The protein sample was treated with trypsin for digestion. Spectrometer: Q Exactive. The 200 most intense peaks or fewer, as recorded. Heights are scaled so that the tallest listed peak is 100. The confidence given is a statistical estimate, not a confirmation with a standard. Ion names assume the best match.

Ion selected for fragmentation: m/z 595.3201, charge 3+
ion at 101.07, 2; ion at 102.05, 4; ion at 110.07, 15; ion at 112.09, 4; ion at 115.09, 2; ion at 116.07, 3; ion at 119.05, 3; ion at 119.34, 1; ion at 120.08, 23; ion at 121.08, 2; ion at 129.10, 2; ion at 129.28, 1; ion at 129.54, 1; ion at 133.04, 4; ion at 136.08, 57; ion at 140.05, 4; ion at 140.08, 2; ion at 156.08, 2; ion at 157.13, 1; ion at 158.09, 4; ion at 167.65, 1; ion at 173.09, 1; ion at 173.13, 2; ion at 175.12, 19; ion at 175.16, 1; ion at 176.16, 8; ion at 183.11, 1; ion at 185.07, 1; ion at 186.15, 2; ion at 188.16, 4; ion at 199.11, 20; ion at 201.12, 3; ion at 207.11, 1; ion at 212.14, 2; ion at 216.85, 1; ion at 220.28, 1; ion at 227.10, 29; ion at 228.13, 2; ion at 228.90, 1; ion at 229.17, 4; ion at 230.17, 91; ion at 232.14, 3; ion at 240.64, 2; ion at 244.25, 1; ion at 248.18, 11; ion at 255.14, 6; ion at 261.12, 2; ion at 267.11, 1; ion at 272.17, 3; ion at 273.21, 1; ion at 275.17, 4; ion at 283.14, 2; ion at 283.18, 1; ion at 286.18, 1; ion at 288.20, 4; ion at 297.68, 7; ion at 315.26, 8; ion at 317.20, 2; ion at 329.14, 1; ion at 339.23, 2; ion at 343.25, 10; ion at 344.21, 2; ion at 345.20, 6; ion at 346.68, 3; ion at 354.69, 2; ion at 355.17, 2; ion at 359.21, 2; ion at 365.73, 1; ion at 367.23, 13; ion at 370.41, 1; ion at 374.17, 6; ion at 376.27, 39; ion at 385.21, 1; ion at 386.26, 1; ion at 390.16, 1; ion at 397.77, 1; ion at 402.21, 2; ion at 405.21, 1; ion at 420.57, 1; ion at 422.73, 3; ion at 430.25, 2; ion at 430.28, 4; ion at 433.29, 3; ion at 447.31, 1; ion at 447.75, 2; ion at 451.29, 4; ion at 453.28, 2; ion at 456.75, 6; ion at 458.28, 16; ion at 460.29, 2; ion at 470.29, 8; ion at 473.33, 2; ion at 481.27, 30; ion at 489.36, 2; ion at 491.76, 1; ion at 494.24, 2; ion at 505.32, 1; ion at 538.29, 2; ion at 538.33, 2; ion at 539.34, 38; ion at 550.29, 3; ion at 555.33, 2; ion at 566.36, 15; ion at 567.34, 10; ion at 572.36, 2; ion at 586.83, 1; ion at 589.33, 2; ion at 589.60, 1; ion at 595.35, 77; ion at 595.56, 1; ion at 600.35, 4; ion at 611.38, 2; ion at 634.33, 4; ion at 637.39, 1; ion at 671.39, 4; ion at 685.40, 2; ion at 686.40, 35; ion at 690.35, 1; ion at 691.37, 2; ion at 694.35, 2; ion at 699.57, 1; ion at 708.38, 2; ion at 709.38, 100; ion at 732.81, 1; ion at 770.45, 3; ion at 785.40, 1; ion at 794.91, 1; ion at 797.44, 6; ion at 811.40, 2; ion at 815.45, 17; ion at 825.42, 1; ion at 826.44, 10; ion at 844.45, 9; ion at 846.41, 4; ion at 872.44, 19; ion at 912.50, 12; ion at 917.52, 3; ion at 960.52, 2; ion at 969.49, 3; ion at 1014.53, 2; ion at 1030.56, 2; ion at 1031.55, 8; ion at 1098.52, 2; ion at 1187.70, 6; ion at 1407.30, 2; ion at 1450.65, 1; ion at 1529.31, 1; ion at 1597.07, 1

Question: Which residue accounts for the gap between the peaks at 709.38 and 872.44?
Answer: The observed gap, 163.06, agrees with the residue mass of tyrosine (Y), 163.06.

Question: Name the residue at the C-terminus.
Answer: Lysine, i.e. K.

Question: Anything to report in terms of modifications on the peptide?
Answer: Yes, this peptide has a TMT 6/10/11-plex tag on the N-terminus and a TMT 6/10/11-plex tag on K10.

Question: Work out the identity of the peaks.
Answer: 376.27: y1 +K[TMT6plex]; 539.34: y2 +Y; 686.40: y3 +F; 815.45: y4 +E; 912.50: y5 +P; 456.75: y5++; 538.29: y6++ +Y; 367.23: b1 +[TMT6plex]-H; 481.27: b2 +N; 297.68: b3++ +L; 709.38: b4 +D; 872.44: b5 +Y; 969.49: b6 +P; 797.44: y4-H2O; 447.75: y5-H2O++; 691.37: b4-H2O; 346.68: b4-NH3++; 339.23: a1; 453.28: a2; 566.36: a3; 844.45: a5; 199.11: internal-PE-CO; 227.10: internal-PE; 228.13: internal-NL; 261.12: internal-YP; 374.17: internal-PEF; 390.16: internal-YPE; 102.05: imm. E; 110.07: imm. H; 120.08: imm. F; 136.08: imm. Y; 230.17: whole tag; 121.08: imm. F iso1

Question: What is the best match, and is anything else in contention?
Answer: [TMT6plex]-HNLDYPEFYK[TMT6plex], probability 0.99

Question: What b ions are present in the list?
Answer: b1, b2, b3, b4, b5 and b6.

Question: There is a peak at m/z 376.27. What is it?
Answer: The ion y1 accounts for m/z 376.27: the last residue (K), charge 1+.

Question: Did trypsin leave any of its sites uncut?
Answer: Count: 0.

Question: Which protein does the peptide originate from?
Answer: CCAAT-binding factor domain-containing protein (NEMVEDRAFT_v1g241285, A7RX49), residues 323 to 332.